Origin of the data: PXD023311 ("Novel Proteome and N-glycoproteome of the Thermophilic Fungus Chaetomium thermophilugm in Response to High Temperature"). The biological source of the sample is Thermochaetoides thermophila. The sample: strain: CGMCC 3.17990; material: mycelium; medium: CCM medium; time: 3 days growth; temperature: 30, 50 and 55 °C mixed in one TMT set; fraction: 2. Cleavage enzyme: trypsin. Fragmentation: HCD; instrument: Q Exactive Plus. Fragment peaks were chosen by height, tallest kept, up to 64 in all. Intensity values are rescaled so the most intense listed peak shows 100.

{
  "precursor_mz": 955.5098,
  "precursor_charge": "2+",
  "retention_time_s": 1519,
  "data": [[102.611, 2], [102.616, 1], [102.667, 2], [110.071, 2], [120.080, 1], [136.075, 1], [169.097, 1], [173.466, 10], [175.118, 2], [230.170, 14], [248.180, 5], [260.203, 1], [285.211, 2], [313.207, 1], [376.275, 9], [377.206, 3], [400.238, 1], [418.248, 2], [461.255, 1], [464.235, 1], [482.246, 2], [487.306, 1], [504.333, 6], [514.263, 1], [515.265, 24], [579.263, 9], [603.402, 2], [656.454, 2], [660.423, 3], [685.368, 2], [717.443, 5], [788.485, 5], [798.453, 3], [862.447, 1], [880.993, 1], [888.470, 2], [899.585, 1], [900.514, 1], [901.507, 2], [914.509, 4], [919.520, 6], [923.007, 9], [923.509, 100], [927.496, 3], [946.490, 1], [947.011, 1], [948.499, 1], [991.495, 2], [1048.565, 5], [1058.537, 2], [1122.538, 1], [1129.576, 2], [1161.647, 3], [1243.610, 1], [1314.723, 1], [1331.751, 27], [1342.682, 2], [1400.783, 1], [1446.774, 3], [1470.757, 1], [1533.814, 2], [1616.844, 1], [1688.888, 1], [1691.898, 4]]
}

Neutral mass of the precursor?
The expression (m/z − 1.00728) × 2 evaluates to 1909.005 Da.

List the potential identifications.
[+229.1629]-M[+15.9949]SN[+0.9840]GLLEMAGGVQK[+229.1629] (prob. 99%)

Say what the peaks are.
376.28 [y(1) +K[+229.1629]]; 504.33 [y(2) +Q]; 603.40 [y(3) +V]; 660.42 [y(4) +G]; 717.44 [y(5) +G]; 788.49 [y(6) +A]; 919.52 [y(7) +M]; 1048.57 [y(8) +E]; 1161.65 [y(9) +L]; 1331.75 [y(11) +GL]; 1446.77 [y(12) +N[+0.9840]]; 1533.81 [y(13) +S]; 377.21 [b(1) +[+229.1629]-M[+15.9949]]; 464.24 [b(2) +S]; 579.26 [b(3) +N[+0.9840]]; 862.45 [b(6) +GLL]; 991.50 [b(7) +E]; 1122.54 [b(8) +M]; 487.31 [y(2)-NH3]; 1314.72 [y(11)-NH3]; 400.24 [b(2)-CH4SO]; 515.27 [b(3)-CH4SO]; 685.37 [b(5)-CH4SO]; 798.45 [b(6)-CH4SO]; 927.50 [b(7)-CH4SO]; 1058.54 [b(8)-CH4SO]; 1129.58 [b(9)-CH4SO]; 1243.61 [b(11)-CH4SO]; 1342.68 [b(12)-CH4SO]; 923.51 [precursor-CH4SO++]; 230.17 [intact tag]

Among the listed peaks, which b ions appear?
b1, b2, b3, b6, b7 and b8.

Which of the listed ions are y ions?
y1, y2, y3, y4, y5, y6, y7, y8, y9, y11, y12 and y13.